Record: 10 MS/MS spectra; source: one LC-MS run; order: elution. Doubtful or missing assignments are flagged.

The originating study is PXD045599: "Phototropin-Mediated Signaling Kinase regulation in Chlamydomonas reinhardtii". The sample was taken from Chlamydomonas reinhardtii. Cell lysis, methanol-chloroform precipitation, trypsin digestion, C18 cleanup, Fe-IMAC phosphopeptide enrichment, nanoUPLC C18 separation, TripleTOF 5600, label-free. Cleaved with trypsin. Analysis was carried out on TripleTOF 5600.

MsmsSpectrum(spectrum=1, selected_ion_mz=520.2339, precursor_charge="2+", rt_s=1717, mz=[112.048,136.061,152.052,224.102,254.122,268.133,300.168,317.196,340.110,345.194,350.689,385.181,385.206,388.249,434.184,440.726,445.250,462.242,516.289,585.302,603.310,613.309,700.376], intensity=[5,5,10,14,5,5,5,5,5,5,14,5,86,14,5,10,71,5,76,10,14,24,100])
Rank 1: ATS[+79.9663]PSAGAAAR - 85%; AT[+79.9663]SPSAGAAAR - 10%
The peaks do not settle the modification site.
Calculated mass: 1038.4495 Da
Explained intensity: 78%
Bond coverage: 6 of 10
Species: Chlamydomonas reinhardtii
Fragment assignments (top candidate):
mz,ion
700.376,y8
385.206,y9-H3PO4++
516.289,y6
445.250,y5
350.689,y8++
603.310,y7
585.302,y7-H2O
300.168,y3-NH3
317.196,y3
434.184,y9++

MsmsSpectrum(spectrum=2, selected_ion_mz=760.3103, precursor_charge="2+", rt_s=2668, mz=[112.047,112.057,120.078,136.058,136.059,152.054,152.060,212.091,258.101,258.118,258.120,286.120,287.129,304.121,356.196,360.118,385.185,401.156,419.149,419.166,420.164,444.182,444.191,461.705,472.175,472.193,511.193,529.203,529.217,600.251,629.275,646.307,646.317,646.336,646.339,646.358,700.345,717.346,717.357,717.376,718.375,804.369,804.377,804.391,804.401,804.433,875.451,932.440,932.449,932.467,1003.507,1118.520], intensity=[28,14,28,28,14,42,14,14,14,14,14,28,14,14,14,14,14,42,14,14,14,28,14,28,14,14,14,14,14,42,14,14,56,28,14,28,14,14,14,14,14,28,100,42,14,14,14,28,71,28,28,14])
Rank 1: S[+79.9663]SFDAGASAPSGTER - 65%; SS[+79.9663]FDAGASAPSGTER - 25%
The peaks do not settle the modification site.
Species: Chlamydomonas reinhardtii
Fragment assignments (top candidate):
mz,ion
646.317,y6
804.391,y8
120.078,Imm-F
932.440,y10
1003.507,y11
419.149,b4-H3PO4
717.357,y7
1118.520,y12

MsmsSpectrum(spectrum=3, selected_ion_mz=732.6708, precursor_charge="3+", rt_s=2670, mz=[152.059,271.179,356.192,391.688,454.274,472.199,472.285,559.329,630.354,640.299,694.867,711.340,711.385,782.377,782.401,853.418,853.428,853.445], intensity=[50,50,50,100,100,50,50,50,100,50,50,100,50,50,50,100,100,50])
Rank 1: RGEEPAAAASS[+79.9663]PSGAM[+15.9949]ASPSLR - 75%; RGEEPAAAAS[+79.9663]SPSGAM[+15.9949]ASPSLR - 10%
The peaks do not settle the modification site.
Species: Chlamydomonas reinhardtii
Fragment assignments (top candidate):
mz,ion
391.688,b8++
454.274,y4-H2O
630.354,y6
711.340,b7
853.418,b9
271.179,y2-NH3
472.285,y4
559.329,y5
640.299,b6
782.377,b8

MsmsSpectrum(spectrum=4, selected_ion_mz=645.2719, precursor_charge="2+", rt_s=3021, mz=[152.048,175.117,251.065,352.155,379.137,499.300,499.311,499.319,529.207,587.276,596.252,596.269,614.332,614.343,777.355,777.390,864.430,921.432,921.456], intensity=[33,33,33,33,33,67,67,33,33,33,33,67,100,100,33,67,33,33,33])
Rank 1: SS[+79.9663]GGGSYDGPLGR - 60%; S[+79.9663]SGGGSYDGPLGR - 35%
The peaks do not settle the modification site.
Species: Chlamydomonas reinhardtii
Fragment assignments (top candidate):
mz,ion
614.332,y6
499.300,y5
596.269,precursor-H3PO4++
777.390,y7
175.117,y1
864.430,y8
921.432,y9

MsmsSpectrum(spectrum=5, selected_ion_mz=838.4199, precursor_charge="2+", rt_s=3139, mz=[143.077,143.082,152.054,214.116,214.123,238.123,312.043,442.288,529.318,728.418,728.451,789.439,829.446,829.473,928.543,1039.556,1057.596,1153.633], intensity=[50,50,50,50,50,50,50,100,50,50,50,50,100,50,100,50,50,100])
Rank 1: AAAAAS[+79.9663]PQVTAQSPLGR - 90%
Calculated mass: 1674.8090 Da
Explained intensity: 41%
Bond coverage: 6 of 16
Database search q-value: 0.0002
Species: Chlamydomonas reinhardtii
Fragment assignments:
mz,ion
829.446,y8
1153.633,y11
143.082,b2
214.116,b3
529.318,y5
728.418,y7
1039.556,y10-NH3

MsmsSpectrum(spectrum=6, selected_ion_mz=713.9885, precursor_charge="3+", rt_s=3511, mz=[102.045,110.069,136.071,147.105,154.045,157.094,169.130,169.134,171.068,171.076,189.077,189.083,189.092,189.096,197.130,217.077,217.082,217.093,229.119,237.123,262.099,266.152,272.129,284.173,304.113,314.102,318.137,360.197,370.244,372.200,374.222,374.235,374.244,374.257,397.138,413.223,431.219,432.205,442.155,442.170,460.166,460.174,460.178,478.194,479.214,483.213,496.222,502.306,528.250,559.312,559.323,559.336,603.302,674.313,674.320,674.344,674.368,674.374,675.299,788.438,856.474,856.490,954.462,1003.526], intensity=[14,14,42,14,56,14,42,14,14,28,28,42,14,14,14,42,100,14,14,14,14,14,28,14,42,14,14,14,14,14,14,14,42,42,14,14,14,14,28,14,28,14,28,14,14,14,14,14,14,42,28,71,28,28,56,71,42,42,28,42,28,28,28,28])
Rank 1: SESSSPVYTTM[+15.9949]S[+79.9663]LDGQNLK - 35%; SESSSPVYTT[+79.9663]M[+15.9949]SLDGQNLK - 25%; SESSSPVYT[+79.9663]TM[+15.9949]SLDGQNLK - 10%; SESSSPVY[+79.9663]TTM[+15.9949]SLDGQNLK - 5%
The peaks do not settle the modification site.
Fragment assignments (top candidate):
mz,ion
217.082,b2
674.344,y6
304.113,b3
374.244,y3
460.166,b5-H2O
559.323,y5
603.302,y11-H3PO4++
674.313,b7
856.474,y8-H3PO4
189.092,a2
360.197,internal PVY
502.306,y4

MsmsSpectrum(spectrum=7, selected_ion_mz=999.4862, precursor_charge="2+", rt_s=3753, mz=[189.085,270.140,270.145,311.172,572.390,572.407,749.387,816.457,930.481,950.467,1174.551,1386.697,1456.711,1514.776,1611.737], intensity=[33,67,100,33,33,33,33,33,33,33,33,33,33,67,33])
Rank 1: TSVVGAT[+79.9663]DEELEDVAVRK - 85%
Calculated mass: 1996.9354 Da
Explained intensity: 42%
Bond coverage: 4 of 17
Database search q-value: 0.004
Species: Chlamydomonas reinhardtii
Fragment assignments:
mz,ion
270.145,b3-H2O
189.085,b2
572.390,y5
816.457,y7
1456.711,y13-H3PO4
1611.737,y14

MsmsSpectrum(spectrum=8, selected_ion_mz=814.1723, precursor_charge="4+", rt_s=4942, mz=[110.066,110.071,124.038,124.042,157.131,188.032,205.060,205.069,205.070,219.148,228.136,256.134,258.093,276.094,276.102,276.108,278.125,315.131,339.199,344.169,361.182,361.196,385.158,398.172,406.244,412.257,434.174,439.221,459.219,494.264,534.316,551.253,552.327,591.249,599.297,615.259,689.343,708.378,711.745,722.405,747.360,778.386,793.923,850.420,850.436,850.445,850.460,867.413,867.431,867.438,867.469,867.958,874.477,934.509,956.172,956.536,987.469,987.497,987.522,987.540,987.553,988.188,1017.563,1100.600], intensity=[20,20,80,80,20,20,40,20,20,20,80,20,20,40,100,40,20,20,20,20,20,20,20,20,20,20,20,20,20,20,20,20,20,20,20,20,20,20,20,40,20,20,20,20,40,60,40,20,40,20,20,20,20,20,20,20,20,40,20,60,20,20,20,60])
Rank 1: GM[+15.9949]ALNLQADHVGVVVFGNDSLIHQGDLVYR - 60%
Fragment assignments:
mz,ion
276.102,b3
850.445,y7
1100.600,y9
205.060,b2
867.431,y15++
987.497,y8
110.071,Imm-H
258.093,b3-H2O
315.131,internal QAD
412.257,internal ALNL
599.297,b6-NH3
708.378,y12++

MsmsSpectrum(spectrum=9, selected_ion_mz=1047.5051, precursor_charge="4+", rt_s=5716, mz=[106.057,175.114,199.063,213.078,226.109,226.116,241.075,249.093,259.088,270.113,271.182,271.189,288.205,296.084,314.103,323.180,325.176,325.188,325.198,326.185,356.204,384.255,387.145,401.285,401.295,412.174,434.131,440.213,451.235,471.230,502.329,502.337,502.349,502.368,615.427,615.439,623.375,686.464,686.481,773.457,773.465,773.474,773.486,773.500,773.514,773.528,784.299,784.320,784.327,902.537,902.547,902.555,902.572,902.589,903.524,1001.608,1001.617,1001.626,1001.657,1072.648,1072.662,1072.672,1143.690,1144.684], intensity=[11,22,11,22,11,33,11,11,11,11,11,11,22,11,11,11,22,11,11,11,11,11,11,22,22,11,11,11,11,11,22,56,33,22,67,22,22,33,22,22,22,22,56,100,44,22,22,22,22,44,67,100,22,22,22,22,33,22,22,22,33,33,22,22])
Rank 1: GREGAES[+79.9663]DEEQEEEADPQVVAQHEAATAAAVESALTLIR - 90%
Calculated mass: 4185.8975 Da
Explained intensity: 29%
Bond coverage: 11 of 38
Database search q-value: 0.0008
Species: Chlamydomonas reinhardtii
Fragment assignments:
mz,ion
615.427,y5
502.337,y4
773.486,y7
902.537,y8
686.464,y6
288.205,y2
401.285,y3
784.320,b8-H3PO4
1001.608,y9
1072.648,y10
1143.690,y11
1144.684,y11 isotope
271.182,y2-NH3
325.188,internal PQV
384.255,y3-NH3
471.230,b5

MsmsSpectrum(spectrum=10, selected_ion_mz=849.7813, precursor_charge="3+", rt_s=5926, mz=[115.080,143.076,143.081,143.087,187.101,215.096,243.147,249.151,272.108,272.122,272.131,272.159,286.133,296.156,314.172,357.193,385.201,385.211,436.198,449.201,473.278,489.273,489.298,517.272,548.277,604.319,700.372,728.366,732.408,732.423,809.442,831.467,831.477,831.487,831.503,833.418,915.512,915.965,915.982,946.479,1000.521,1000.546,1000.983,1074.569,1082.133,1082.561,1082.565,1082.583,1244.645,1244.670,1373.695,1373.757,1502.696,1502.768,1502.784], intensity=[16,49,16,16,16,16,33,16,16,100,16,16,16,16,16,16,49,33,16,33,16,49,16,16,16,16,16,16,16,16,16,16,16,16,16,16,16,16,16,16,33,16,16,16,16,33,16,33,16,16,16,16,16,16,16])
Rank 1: AAELYGLDVLEEGIQDVKDNVTR - 99%
Calculated mass: 2546.2864 Da
Explained intensity: 35%
Bond coverage: 13 of 22
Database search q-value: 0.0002
Species: Chlamydomonas reinhardtii
Fragment assignments:
mz,ion
272.122,b3
489.273,y4
385.211,b4
1000.521,y18++
143.081,b2
314.172,internal AEL
548.277,b5
700.372,b7-H2O
732.408,y6
831.467,y7
833.418,b8
946.479,y8
1074.569,y9
1244.670,y11
1373.695,y12
1502.768,y13